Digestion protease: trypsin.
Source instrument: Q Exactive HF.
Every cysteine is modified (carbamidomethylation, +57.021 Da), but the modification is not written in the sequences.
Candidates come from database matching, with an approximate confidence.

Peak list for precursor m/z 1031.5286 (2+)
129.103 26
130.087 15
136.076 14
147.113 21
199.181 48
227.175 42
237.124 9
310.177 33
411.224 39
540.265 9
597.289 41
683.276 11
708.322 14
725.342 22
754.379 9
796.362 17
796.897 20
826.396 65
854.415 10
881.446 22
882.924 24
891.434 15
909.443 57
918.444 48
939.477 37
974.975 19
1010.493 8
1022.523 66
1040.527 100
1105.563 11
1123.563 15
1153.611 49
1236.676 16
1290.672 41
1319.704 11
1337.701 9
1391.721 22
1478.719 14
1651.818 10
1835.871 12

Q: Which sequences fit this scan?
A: ILAGDNSTHITLTQGETYK (99%)

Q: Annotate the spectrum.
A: y1-H2O 129.103, y1-NH3 130.087, imm Y 136.076, y1 147.113, a2 199.181, b2 227.175, y2 310.177, y3 411.224, y4 540.265, y5 597.289, y6-NH3 708.322, y6 725.342, b8-H2O 754.379, y14 2+ 796.897, y7 826.396, y15 2+ 854.415, a9 881.446, y16 2+ 882.924, b9-H2O 891.434, b9 909.443, y17 2+ 918.444, y8 939.477, y18 2+ 974.975, b10 1022.523, y9 1040.527, b11-H2O 1105.563, b11 1123.563, y10 1153.611, b12 1236.676, y11 1290.672, b13-H2O 1319.704, b13 1337.701, y12 1391.721, b16 1651.818, y17 1835.871

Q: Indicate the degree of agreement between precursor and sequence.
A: Theory gives m/z 1031.5262; the error is then +2.3 ppm.

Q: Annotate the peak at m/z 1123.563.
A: That's b11 at m/z 1123.563, in other words the first 11 residues (ILAGDNSTHIT), charge 1+.

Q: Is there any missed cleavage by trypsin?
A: No, none.